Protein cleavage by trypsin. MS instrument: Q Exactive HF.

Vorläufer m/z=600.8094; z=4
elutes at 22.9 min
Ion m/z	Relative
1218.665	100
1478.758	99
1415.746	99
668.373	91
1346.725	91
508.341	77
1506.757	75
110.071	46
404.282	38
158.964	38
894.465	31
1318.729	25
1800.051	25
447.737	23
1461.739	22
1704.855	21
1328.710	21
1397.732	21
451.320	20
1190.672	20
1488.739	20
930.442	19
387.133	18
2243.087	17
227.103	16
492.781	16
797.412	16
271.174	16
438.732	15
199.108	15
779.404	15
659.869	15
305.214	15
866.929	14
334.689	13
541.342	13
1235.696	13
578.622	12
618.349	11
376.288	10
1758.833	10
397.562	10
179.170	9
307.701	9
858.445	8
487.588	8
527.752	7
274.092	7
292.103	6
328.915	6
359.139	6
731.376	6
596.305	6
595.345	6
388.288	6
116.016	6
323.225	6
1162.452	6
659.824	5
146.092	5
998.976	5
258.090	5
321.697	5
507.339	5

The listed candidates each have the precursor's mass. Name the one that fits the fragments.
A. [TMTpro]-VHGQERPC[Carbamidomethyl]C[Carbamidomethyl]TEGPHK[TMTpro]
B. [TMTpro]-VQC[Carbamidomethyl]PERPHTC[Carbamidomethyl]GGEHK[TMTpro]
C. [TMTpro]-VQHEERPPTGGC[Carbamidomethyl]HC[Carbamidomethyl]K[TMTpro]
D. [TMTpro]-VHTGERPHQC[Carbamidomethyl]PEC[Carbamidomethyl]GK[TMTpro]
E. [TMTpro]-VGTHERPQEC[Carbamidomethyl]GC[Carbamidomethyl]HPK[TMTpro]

The answer is D. Totals of matched b and y ions: 6 for A, 3 for B, 3 for C, 20 for D and 4 for E.

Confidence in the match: almost certain
Peak identities: 451.320 = y1, 508.341 = y2, 668.373 = y3, 334.689 = y3(2+), 797.412 = y4, 894.465 = y5, 447.737 = y5(2+), 527.752 = y6(2+), 1758.833 = y12, 930.442 = y13(2+), 998.976 = y14(2+), 404.282 = b1, 541.342 = b2, 271.174 = b2(2+), 321.697 = b3(2+), 492.781 = b6(2+), 1218.665 = b8, 1346.725 = b9, 1506.757 = b10, 866.929 = b12(2+), 779.404 = y4-18, 438.732 = y5-18(2+), 1328.710 = b9-18, 1488.739 = b10-18, 376.288 = a1, 1190.672 = a8, 1318.729 = a9, 1478.758 = a10, 596.305 = precursor-18(4+), 199.108 = int(PE-28), 227.103 = int(PE), 258.090 = int(C[Carbamidomethyl]P), 387.133 = int(C[Carbamidomethyl]PE), 110.071 = H immonium, 305.214 = tag ion